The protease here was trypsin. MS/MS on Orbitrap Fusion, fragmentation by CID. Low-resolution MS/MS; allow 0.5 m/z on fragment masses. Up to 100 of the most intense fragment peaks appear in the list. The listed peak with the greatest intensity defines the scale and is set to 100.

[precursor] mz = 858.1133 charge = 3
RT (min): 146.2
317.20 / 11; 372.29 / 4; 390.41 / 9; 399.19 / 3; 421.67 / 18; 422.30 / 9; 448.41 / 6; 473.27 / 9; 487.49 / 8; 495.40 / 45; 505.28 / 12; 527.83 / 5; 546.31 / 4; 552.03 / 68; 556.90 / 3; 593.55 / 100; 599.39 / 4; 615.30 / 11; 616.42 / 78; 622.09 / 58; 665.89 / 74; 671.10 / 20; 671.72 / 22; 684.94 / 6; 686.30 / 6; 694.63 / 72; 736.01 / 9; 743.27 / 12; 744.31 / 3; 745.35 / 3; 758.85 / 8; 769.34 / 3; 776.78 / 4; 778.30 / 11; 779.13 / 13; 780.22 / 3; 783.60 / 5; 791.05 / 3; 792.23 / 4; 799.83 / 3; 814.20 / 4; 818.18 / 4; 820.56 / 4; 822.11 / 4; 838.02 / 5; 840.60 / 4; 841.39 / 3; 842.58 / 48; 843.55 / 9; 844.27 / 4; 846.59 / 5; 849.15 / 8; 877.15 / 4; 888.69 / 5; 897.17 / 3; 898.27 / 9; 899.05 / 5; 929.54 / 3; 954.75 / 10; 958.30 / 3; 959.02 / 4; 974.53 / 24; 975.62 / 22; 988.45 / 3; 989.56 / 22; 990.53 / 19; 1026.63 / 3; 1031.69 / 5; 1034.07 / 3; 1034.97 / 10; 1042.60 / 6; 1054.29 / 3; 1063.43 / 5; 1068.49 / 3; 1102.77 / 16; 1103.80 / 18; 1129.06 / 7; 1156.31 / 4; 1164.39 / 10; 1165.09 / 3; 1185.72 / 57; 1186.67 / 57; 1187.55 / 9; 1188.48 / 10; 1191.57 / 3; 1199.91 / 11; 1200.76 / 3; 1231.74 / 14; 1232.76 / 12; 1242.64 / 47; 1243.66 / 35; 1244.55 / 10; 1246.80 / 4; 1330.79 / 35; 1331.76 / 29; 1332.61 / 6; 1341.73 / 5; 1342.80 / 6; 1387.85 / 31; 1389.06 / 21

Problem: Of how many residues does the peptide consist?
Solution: Residues: 22.

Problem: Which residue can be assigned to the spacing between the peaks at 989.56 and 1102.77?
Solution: gap=113.21; residue=leucine or isoleucine (L/I); residue mass=113.08

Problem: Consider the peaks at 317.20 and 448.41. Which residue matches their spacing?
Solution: Measured gap 131.21 versus residue mass 131.04: a match to methionine (M).

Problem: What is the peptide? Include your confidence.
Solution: (+229.16)-DNGVQVFIEVGPNPVLC(+57.02)GMAAR (firm)

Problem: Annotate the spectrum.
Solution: 317.20 -> y3 | 448.41 -> y4 | 495.40 -> b7++ | 505.28 -> y5 | 552.03 -> b8++ | 593.55 -> y11++ | 615.30 -> b4 | 616.42 -> b9++ | 622.09 -> y12++ | 671.72 -> y13++ | 694.63 -> b11++ | 736.01 -> y14++ | 743.27 -> b12++ | 778.30 -> y7 | 842.58 -> b6 | 843.55 -> b6 M+1 | 898.27 -> b15++ | 954.75 -> b16++ | 974.53 -> y9 | 989.56 -> b7 | 1034.97 -> b17++ | 1102.77 -> b8 | 1164.39 -> b20++ | 1185.72 -> y11 | 1199.91 -> b21++ | 1231.74 -> b9 | 1232.76 -> b9 M+1 | 1242.64 -> y12 | 1243.66 -> y12 M+1 | 1330.79 -> b10 | 1331.76 -> b10 M+1 | 1341.73 -> y13 | 1387.85 -> b11

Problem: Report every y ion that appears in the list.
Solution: y3, y4, y5, y7, y9, y11, y12, y13 and y14.

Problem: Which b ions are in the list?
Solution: b4, b6, b7, b8, b9, b10, b11, b12, b15, b16, b17, b20 and b21.

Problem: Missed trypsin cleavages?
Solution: None were missed.